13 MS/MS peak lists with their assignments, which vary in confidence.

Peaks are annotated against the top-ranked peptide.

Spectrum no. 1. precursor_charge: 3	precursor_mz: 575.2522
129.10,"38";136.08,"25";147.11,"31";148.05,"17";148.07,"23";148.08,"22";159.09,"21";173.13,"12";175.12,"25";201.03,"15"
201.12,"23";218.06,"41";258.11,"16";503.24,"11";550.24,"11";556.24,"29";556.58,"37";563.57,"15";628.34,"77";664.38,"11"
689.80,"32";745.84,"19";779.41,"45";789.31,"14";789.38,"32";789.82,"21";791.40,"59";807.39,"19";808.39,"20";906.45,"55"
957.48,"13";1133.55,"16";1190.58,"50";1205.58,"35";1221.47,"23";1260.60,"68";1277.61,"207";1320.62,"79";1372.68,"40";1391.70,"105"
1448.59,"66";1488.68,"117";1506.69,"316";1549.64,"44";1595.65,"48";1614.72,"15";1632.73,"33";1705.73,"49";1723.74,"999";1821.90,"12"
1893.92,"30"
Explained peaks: 147.11 y1, 503.24 y8^2, 1205.58 y10, 1320.62 y11, 1506.69 y12, 556.24 y13^3, 218.06 b2, 1221.47 b10, 1448.59 b12, 129.10 y1-H2O, 1488.68 y12-H2O, 1723.74 parent, 159.09 imm(W), 556.58 y13^3 13C
Top hit: GC[Carbamidomethyl]WDSIHVVEVQEK with a calcium ion in place of two protons (+37.947 Da) (unlocalised) (confidence 90%)
Protein's organism: Homo sapiens

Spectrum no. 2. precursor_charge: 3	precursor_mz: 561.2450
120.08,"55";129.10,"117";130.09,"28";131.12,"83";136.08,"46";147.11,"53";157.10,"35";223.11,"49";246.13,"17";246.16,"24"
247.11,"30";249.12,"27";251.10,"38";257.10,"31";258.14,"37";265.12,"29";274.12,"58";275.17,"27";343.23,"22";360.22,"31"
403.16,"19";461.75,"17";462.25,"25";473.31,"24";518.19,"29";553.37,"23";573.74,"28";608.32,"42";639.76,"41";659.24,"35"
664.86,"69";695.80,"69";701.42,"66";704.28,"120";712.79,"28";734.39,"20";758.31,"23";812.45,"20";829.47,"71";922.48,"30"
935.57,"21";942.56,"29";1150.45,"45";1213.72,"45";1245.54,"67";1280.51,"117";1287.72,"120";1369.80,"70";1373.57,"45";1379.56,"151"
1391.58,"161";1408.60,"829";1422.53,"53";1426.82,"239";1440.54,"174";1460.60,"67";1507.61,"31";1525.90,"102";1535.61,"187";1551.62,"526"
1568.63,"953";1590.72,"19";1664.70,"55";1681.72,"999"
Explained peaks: 147.11 y1, 275.17 y2, 573.74 y9^2, 1245.54 y10, 1408.60 y11, 1568.63 y12, 274.12 b2, 1150.45 b9, 1535.61 b12, 129.10 y1-H2O, 130.09 y1-NH3, 258.14 y2-NH3, 1391.58 y11-NH3, 695.80 y11-H2O^2, 1551.62 y12-NH3, 246.13 a2, 1507.61 a12, 1681.72 parent, 157.10 VG internal, 136.08 imm(Y)
Top hit: LC[Carbamidomethyl]YVGYNIEQEQK, carrying a calcium ion in place of two protons (+37.947 Da) at an undetermined site (confidence 90%)
Protein's organism: Homo sapiens

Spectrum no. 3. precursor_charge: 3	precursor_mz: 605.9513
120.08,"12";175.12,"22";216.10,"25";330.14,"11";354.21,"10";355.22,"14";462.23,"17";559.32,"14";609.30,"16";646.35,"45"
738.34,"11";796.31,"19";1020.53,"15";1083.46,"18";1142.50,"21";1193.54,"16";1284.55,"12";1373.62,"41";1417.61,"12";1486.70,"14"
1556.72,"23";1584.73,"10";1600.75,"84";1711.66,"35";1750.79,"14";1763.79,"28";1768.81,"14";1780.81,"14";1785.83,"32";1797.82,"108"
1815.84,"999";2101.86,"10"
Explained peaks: 175.12 y1, 559.32 y5, 646.35 y6, 1020.53 y10, 1373.62 y13, 1486.70 y14, 1600.75 y15, 216.10 b2, 330.14 b3, 796.31 b7, 1815.84 parent
Top hit: SQNIVTDSSSLSAEAIR + a calcium ion in place of two protons (+37.947 Da) (site open) (confidence 40%)

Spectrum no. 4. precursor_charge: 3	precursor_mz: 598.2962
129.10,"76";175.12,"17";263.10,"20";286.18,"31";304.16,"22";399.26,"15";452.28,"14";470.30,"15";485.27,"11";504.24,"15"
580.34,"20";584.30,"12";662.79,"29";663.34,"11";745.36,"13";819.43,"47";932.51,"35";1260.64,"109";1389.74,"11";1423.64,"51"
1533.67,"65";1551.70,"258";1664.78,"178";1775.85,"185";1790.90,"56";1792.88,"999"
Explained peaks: 175.12 y1, 304.16 y2, 504.24 y4, 662.79 y11^2, 1423.64 y12, 1551.70 y13, 1664.78 y14, 745.36 b13^2, 452.28 b4-NH3, 1792.88 parent
Top hit: KIQVLQQQADDAEER plus a sodium ion in place of a proton (+21.982 Da), site not determined (confidence 90%)

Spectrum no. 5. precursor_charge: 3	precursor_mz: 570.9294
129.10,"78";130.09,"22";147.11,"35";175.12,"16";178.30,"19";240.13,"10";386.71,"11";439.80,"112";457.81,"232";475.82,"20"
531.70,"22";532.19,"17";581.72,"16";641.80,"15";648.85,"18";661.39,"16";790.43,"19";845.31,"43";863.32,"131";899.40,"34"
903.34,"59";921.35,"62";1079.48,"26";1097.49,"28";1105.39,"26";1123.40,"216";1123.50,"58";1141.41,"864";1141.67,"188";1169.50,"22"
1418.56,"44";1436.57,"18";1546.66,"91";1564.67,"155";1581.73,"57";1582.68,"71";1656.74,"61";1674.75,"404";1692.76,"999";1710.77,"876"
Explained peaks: 147.11 y1, 661.39 y5, 790.43 y6, 1169.50 y9, 641.80 y10^2, 1581.73 y13, 921.35 b8, 1436.57 b12, 1564.67 b13, 129.10 y1-H2O, 130.09 y1-NH3, 386.71 y6-H2O^2, 903.34 b8-H2O, 1418.56 b12-H2O, 1546.66 b13-H2O, 1710.77 parent
Top hit: EGLELPEDEEEKKK plus a calcium ion in place of two protons (+37.947 Da), site not determined (confidence 40%)

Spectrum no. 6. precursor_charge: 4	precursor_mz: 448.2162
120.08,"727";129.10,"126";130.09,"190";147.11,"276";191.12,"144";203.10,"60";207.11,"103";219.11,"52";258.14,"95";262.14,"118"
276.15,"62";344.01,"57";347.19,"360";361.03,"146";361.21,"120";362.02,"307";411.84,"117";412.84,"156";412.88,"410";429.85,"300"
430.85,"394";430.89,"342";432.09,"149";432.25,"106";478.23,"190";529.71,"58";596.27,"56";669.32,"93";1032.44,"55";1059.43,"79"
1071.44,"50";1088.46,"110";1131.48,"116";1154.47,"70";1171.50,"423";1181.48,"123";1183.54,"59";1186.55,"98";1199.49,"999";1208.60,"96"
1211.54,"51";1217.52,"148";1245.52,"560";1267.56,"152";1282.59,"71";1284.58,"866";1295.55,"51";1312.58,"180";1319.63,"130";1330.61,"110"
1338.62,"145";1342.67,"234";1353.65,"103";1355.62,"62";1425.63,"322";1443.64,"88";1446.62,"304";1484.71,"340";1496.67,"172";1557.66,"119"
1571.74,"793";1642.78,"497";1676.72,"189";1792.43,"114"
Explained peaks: 147.11 y1, 262.14 y2, 361.21 y3, 432.25 y4, 669.32 y13^2, 1484.71 y14, 1571.74 y15, 1642.78 y16, 219.11 b2, 1131.48 b11, 1245.52 b12, 129.10 y1-H2O, 130.09 y1-NH3, 1319.63 y13-H2O, 191.12 a2, 1217.52 a12, 120.08 imm(F)
Top hit: FASFEAQGALANIAVDK + a calcium ion in place of two protons (+37.947 Da) (site open) (confidence 90%)
Protein's organism: Homo sapiens

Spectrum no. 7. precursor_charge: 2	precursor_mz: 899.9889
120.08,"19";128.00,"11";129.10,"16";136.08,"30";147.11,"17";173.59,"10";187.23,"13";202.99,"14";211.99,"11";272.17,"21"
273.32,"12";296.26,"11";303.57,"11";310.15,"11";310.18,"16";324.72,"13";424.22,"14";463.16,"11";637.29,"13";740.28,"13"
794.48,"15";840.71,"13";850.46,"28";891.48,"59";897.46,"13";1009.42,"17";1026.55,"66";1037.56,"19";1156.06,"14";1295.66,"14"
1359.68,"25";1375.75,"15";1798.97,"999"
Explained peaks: 147.11 y1, 310.18 y2, 424.22 y3, 1359.68 y11, 850.46 y15^2, 1037.56 b10, 1375.75 b13, 129.10 a2, 891.48 parent-NH3^2, 1798.97 parent, 136.08 imm(Y)
Top hit: VGLGLGYLELPQINYK with a sodium ion in place of a proton (+21.982 Da); the site is not settled (confidence 40%)

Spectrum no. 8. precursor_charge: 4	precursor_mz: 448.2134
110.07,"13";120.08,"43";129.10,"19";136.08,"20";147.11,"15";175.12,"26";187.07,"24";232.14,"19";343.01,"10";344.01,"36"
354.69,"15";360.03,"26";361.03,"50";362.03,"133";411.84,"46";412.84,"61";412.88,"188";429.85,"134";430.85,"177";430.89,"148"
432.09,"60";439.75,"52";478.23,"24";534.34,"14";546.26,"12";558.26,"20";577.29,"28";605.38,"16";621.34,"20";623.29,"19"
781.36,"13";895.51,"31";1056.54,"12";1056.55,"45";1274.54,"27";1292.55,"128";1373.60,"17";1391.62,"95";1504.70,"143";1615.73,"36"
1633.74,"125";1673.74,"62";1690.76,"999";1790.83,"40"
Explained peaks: 175.12 y1, 232.14 y2, 1292.55 y12, 1391.62 y13, 1504.70 y14, 1633.74 y15, 1690.76 y16, 1615.73 b16, 1274.54 y12-H2O, 1373.60 y13-H2O, 1673.74 y16-NH3, 129.10 a2, 187.07 GE internal, 110.07 imm(H)
Top hit: VGELVGVLAAHC[Carbamidomethyl]QGEGR, carrying a calcium ion in place of two protons (+37.947 Da) at an undetermined site (confidence 40%)

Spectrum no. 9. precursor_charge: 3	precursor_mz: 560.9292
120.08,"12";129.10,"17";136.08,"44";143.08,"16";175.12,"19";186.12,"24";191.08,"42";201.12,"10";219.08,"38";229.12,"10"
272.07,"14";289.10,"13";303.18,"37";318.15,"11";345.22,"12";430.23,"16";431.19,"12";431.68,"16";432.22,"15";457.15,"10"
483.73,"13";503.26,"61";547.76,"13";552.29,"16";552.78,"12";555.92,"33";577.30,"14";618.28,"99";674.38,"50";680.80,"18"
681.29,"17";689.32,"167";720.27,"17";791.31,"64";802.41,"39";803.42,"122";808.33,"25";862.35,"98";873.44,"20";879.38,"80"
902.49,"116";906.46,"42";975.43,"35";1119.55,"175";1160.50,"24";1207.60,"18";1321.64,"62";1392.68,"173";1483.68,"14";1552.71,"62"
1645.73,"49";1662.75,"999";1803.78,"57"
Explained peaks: nothing assigned
Top hit: unassigned

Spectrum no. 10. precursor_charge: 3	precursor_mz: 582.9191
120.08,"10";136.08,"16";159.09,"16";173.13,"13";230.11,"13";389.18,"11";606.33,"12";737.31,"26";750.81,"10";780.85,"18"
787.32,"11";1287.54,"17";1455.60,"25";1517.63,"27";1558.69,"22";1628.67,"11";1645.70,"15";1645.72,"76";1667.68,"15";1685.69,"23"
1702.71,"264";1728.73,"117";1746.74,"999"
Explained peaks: 606.33 y5, 1287.54 y11, 1517.63 y13, 1645.70 y14, 230.11 b2, 750.81 y13-NH3^2, 1628.67 y14-NH3, 1746.74 parent, 120.08 imm(F)
Top hit: TQETPSAQMEGFLNR with a calcium ion in place of two protons (+37.947 Da); the site is not settled (confidence 40%)

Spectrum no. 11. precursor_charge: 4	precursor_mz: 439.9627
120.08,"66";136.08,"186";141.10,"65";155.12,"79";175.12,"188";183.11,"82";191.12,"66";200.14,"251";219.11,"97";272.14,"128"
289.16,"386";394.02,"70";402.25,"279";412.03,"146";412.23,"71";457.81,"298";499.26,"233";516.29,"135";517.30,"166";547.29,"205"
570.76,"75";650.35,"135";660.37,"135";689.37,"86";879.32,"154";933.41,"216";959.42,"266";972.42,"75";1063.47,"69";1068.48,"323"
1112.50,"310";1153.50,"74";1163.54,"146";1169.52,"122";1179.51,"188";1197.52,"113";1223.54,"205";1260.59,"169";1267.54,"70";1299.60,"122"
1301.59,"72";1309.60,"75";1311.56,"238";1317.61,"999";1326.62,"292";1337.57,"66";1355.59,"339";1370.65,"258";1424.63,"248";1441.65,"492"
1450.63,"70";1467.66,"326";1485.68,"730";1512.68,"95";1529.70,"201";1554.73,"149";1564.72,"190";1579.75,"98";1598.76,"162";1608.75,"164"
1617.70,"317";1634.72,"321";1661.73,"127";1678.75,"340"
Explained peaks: 175.12 y1, 289.16 y2, 402.25 y3, 516.29 y4, 1301.59 y10, 1529.70 y12, 570.76 b9^2, 1355.59 b11, 272.14 y2-NH3, 499.26 y4-NH3, 1512.68 y12-NH3, 959.42 b8-H2O, 1223.54 b10-H2O, 1337.57 b11-H2O, 1564.72 b13-H2O, 200.14 a2, 136.08 imm(Y)
Top hit: NLDIERPTYTNLNR, carrying a calcium ion in place of two protons (+37.947 Da) at an undetermined site (confidence 90%)

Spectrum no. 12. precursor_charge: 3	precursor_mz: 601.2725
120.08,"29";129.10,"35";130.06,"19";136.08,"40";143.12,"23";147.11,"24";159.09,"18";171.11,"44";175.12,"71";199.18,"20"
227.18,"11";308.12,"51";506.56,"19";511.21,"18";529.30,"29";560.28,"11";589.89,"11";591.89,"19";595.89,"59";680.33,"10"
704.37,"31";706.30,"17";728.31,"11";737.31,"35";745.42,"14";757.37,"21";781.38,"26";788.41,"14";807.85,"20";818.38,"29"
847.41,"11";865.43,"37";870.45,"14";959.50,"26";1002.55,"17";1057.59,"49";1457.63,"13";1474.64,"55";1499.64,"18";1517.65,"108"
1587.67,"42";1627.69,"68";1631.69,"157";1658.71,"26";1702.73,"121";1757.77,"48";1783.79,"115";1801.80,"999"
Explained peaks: 175.12 y1, 680.33 y5, 781.38 y6, 1517.65 y13, 506.56 y13^3, 1631.69 y14, 1702.73 y15, 171.11 b2, 1627.69 b15, 1499.64 y13-H2O, 807.85 y14-NH3^2, 143.12 a2, 1801.80 parent, 136.08 imm(Y)
Top hit: VANPSGNLTETYVQDR and a calcium ion in place of two protons (+37.947 Da), position not fixed by the fragments (confidence 40%)

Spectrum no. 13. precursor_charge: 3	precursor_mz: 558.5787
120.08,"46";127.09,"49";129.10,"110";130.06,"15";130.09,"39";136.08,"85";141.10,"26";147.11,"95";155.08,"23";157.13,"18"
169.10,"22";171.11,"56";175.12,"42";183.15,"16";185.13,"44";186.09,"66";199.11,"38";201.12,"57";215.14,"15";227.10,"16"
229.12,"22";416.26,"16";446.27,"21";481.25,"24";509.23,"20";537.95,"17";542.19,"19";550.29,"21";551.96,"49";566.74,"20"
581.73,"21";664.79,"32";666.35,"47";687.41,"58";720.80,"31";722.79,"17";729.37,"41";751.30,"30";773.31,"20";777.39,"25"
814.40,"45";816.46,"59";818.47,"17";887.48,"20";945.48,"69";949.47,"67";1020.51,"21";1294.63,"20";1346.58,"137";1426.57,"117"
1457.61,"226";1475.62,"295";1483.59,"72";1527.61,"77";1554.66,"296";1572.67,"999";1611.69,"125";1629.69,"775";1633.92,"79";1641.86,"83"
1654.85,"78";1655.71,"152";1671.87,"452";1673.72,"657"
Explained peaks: 147.11 y1, 666.35 y5, 509.23 y8^2, 566.74 y9^2, 1346.58 y11, 1475.62 y12, 1572.67 y13, 199.11 b2, 1527.61 b13, 129.10 y1-H2O, 130.09 y1-NH3, 664.79 y11-H2O^2, 1457.61 y12-H2O, 1554.66 y13-H2O, 171.11 a2, 1673.72 parent, 120.08 imm(F)
Top hit: TPEVDDEALEKFDK, carrying a calcium ion in place of two protons (+37.947 Da) at an undetermined site (confidence 90%)
Protein's organism: Bos taurus

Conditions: Origin (species): Homo sapiens. Digestion protease: trypsin. Run on Orbitrap Fusion Lumos. Processing: isotope clusters collapsed and converted to charge 1; other peaks left as measured.